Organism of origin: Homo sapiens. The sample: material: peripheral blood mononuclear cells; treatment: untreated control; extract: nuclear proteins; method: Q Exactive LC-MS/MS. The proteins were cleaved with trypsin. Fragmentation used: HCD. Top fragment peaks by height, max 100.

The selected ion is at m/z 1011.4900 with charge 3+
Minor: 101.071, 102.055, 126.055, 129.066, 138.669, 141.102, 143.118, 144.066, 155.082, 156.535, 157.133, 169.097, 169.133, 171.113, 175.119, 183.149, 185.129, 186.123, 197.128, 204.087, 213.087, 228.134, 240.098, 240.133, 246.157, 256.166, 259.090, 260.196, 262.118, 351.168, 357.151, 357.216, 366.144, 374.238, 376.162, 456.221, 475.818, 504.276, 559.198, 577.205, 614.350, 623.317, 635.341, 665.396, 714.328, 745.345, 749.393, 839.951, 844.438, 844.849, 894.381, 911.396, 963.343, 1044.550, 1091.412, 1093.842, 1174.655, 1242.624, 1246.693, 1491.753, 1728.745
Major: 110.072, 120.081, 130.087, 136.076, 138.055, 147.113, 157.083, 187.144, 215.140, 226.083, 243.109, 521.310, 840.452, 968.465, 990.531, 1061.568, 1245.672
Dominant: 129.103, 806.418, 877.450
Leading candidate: TSGSDEEQEGAGAINQNVALAIAGNNFNLK
ID confidence: 99%
Could also be: none
Modifications: none | Molecular formula: C126H202N38O49 | Calculated mass: 3031.4483 Da | Matched intensity: 49% | Protein match: Dedicator of cytokinesis protein 8 (DOCK8, Q8NF50) | Taxon: Homo sapiens | Residues the ladder does not order: T1-E6, E7-E9, G10-A11, G12-V18
Peak identities: 147.113 y1 | 260.196 y2 | 374.238 y3 | 521.310 y4 | 635.341 y5 | 749.393 y6 | 806.418 y7 | 877.450 y8 | 990.531 y9 | 1061.568 y10 | 1174.655 y11 | 1245.672 y12 | 577.205 b6 | 963.343 b9 | 1091.412 b11 | 129.103 y1-H2O | 130.087 y1-NH3 | 357.216 y3-NH3 | 504.276 y4-NH3 | 1044.550 y10-NH3 | 559.198 b6-H2O | 243.109 AGN internal | 256.166 ALA internal | 357.151 NQN internal | 376.162 NNF internal | 456.221 NQNV internal | 101.071 imm Q | 102.055 imm E | 120.081 imm F